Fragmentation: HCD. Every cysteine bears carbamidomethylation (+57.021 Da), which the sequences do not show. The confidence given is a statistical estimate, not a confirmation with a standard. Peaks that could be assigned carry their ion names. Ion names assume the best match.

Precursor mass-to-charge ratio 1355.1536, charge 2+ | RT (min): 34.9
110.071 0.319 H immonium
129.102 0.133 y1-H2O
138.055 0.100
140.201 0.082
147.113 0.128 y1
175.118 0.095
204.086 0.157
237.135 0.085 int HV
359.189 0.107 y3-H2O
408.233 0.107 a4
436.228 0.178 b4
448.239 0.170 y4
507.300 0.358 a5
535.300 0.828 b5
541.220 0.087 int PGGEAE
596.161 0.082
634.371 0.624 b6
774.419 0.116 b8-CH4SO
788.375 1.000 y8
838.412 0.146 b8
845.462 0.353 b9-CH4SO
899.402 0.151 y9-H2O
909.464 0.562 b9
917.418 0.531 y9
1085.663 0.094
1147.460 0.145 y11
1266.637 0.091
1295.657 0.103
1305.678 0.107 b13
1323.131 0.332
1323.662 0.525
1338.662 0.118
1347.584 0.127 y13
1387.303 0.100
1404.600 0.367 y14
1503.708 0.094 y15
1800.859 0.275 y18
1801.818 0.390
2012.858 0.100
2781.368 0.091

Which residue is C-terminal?
Lysine (K).

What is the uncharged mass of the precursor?
2708.293 Da, obtained as 2 × (m/z − 1.00728).

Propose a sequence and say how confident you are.
- LGQHVVGM[+15.9949]APLSVGSLDDEPGGEAETK, 99%